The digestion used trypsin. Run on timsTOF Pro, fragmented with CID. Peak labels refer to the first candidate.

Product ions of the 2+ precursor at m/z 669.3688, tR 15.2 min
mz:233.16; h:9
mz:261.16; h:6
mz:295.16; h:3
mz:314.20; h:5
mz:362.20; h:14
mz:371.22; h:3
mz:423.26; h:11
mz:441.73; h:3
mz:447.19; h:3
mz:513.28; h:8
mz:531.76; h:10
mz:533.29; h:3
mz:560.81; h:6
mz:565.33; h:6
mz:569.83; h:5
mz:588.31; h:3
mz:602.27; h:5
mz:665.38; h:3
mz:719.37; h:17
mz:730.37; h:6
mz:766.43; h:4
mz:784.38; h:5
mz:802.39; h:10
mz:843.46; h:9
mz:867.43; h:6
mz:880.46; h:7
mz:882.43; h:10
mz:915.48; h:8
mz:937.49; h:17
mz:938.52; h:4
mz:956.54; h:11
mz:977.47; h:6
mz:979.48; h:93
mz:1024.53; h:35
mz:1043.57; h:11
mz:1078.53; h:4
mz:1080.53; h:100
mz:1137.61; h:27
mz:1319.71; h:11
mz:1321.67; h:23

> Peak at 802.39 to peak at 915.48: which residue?
The peaks are 113.09 apart, matching leucine or isoleucine (L/I) with residue mass 113.08.

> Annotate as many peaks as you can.
mz,ion
295.16,y2
314.20,b3
423.26,y3
513.28,b10-H2O++
560.81,y10-NH3++
569.83,b11-H2O++
665.38,y5
766.43,y6
784.38,b8-H2O
802.39,b8
880.46,y7
915.48,b9
937.49,y8
1024.53,y9
1043.57,b10
1137.61,y10

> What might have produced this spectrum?
SLLSGNTELKIY (high)

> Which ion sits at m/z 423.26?
The ion y3 accounts for m/z 423.26: the last 3 residues (KIY), charge 1+.